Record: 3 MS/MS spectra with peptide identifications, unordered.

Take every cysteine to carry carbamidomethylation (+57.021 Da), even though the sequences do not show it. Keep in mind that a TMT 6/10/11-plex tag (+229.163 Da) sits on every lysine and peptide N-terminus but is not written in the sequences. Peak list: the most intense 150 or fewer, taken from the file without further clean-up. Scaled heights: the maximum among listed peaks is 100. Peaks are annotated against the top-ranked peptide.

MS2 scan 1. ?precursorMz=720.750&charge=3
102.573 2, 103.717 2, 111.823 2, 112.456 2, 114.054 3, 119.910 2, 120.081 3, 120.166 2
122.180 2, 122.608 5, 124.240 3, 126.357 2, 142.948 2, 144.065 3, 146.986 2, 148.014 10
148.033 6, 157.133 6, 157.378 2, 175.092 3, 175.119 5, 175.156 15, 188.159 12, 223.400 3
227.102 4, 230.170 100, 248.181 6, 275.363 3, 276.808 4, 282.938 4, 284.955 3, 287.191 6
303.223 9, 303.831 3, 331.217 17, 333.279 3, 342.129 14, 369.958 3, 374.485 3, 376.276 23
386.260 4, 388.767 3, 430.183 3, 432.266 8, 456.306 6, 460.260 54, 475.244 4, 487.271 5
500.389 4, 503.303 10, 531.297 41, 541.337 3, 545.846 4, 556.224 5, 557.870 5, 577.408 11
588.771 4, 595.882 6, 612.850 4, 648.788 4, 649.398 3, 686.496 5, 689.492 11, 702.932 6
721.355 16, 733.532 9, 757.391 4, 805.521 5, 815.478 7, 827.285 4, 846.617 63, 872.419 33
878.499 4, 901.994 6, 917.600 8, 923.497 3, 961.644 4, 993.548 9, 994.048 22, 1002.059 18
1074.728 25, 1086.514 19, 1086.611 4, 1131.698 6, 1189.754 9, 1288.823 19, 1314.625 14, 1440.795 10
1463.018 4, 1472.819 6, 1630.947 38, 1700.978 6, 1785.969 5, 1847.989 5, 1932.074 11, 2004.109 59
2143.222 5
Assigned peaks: y(1) 376.276; y(2) 733.532; y(3) 846.617; y(4) 961.644; y(5) 1074.728; y(6) 1189.754; y(7) 1288.823; y(10)^2 815.478; y(11) 1700.978; b(1) 331.217; b(2) 460.260; b(3) 531.297; b(5) 757.391; b(6) 872.419; b(8) 1086.514; b(10) 1314.625; a(1) 303.223; a(2) 432.266; a(3) 503.303; internal PED 342.129; internal PEDVD 556.224; intact tag 230.170
Top hit: TEAPEDVDLDLKK
Conf.: near certain
Calculated monoisotopic mass: 2159.2294 Da
Backbone bonds with an ion: 11 of 12
Residues whose order the peaks leave open: P4-E5

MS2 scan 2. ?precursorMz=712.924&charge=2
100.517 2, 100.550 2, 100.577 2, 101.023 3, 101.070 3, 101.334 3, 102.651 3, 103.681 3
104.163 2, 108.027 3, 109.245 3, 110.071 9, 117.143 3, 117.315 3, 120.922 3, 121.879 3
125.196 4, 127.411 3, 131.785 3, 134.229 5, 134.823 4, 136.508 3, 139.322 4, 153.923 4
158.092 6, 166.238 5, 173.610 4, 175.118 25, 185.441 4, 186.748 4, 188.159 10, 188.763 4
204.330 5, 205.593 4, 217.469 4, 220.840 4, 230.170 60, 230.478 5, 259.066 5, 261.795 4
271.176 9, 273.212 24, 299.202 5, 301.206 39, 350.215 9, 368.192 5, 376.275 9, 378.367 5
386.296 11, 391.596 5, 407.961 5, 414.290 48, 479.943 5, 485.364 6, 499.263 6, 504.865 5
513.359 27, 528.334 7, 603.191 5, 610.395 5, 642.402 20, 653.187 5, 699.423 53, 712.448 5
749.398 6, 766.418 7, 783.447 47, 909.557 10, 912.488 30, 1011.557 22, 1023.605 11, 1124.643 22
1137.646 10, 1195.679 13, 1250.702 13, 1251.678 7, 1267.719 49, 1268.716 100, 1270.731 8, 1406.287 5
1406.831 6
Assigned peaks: y(1) 175.118; y(7) 783.447; y(8) 912.488; y(9) 1011.557; y(10) 1124.643; b(1) 301.206; b(2) 414.290; b(3) 513.359; b(4) 642.402; b(5) 699.423; b(7) 909.557; b(8) 1023.605; b(9) 1137.646; y(1)-NH3 158.092; y(2)-NH3 271.176; y(4)-NH3 499.263; y(7)-NH3 766.418; a(1) 273.212; a(2) 386.296; a(3) 485.364; intact tag 230.170
Top hit: ALVEGPLNNLR
Conf.: near certain
Calculated monoisotopic mass: 1423.8350 Da
Backbone bonds with an ion: 9 of 10
Residues whose order the peaks leave open: P6-L7

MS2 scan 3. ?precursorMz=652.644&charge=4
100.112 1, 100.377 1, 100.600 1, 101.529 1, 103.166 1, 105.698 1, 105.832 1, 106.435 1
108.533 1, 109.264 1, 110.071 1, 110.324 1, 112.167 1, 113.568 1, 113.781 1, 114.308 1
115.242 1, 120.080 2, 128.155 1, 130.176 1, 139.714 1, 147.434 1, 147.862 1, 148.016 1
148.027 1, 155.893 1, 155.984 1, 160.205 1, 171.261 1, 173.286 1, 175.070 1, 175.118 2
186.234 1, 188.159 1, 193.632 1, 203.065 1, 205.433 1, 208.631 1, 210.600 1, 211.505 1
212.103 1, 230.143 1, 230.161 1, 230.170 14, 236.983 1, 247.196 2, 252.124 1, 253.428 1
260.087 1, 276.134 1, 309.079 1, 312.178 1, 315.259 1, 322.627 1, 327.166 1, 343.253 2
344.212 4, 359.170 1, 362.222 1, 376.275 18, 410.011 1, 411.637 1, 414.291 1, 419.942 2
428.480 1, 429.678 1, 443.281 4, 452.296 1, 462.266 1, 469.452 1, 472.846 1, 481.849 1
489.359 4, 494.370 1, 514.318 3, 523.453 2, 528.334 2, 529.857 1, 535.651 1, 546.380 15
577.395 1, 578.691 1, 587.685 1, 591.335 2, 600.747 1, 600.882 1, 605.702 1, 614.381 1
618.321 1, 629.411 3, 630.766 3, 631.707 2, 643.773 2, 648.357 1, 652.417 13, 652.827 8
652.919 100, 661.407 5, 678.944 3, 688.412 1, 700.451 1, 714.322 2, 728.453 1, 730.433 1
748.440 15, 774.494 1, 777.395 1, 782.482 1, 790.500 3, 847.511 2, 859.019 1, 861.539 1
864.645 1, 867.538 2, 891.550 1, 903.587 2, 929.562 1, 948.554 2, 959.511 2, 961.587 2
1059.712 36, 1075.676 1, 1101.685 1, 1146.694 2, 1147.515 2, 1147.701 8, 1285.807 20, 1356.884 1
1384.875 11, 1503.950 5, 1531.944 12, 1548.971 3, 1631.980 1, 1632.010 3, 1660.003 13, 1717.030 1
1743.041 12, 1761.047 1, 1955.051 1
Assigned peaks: y(1) 376.275; y(2) 489.359; y(3) 546.380; y(4) 661.407; y(5) 748.440; y(6) 847.511; y(7) 948.554; b(2)^2 472.846; b(3) 1059.712; b(5) 1285.807; b(6) 1384.875; b(7) 1531.944; b(8) 1660.003; b(9) 1761.047; b(9)^3 587.685; y(5)-H2O 730.433; b(9)-H2O 1743.041; a(6) 1356.884; a(7) 1503.950; a(8) 1632.010; internal SD-CO 175.070; internal SD 203.065; internal SDG 260.087; internal FQ 276.134; imm F 120.080; intact tag 230.170
Top hit: KKDPEVFQTVSDGLK
Conf.: near certain
Calculated monoisotopic mass: 2606.5455 Da
Backbone bonds with an ion: 12 of 14
Residues whose order the peaks leave open: K1-K2, P4-E5

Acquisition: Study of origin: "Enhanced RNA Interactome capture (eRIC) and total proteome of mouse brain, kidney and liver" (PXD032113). This sample is of Mus musculus origin. Ex vivo enhanced RNA interactome capture (eRIC) was used to define the RNA-bound proteomes of mouse brain, kidney and liver, comparing UV-crosslinked organ cryosections with non-crosslinked controls and with the total proteome input. Organ cryosections UV-crosslinked (254 nm) or not, lysed, poly(A) RNPs captured on LNA2.T beads and RNase-eluted; SP3 digestion, TMT10plex labelling, high-pH fractionation; nano-LC C18 on Orbitrap Fusion Lumos, positive DDA. Proteins were subjected to digestion with trypsin. Spectrometer: Orbitrap Fusion Lumos.